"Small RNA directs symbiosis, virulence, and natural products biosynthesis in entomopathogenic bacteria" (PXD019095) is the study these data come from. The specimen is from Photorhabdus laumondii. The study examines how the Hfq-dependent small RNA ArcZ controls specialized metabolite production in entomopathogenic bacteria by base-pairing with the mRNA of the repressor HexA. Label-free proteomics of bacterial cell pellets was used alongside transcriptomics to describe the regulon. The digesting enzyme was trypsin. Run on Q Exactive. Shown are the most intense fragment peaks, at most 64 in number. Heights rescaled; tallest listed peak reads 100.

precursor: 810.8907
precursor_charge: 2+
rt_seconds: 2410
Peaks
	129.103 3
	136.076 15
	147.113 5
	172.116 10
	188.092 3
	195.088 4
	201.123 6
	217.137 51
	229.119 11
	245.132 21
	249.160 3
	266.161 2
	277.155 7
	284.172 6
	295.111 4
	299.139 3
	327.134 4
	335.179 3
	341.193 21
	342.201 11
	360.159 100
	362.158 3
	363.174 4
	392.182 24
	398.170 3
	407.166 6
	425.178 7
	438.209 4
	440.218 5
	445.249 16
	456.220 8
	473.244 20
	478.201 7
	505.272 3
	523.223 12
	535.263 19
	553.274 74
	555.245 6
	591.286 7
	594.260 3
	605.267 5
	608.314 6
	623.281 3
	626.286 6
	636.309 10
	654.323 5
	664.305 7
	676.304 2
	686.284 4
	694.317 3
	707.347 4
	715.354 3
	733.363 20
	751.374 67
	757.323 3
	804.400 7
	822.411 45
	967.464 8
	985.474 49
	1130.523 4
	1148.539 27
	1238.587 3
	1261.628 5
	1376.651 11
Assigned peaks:
129.103,y1-H2O
136.076,imm. Y
147.113,y1
195.088,GH internal
201.123,ID-CO internal
217.137,a2
229.119,ID internal
245.132,b2
249.160,LY-CO internal
266.161,y2-H2O
277.155,LY internal
284.172,y2
299.139,YY-CO internal
327.134,YY internal
341.193,y3
342.201,IDL internal
360.159,b3
392.182,DLY internal
398.170,YYA internal
407.166,PN(+0.98)GH internal
438.209,y4-H2O
440.218,LYY internal
445.249,a4
456.220,y4
473.244,b4
505.272,IDLY internal
553.274,y5
555.245,DLYY internal
605.267,PTPN(+0.98)GH internal
608.314,a5
636.309,b5
654.323,y6
733.363,y7-H2O
751.374,y7
804.400,y8-H2O
822.411,y8
967.464,b8
985.474,y9
1130.523,y10-H2O
1148.539,y10
1261.628,y11
1376.651,y12
Likeliest peptide: MIDLYYAPTPN(+0.98)GHK
Est. probability: 0.99
Next best: n/a
Modifications: deamidation on N11
Formula: C74H109N17O22S
Theoretical neutral mass: 1619.7654 Da
Error: +0.9 ppm
Backbone bonds with an ion: 12 of 13
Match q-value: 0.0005
Source protein: GSH-dependent disulfide bond oxidoreductase (yfcG, A0A6L9JPB4)
Location: 1-14
Precursor neutral mass: 1619.767 Da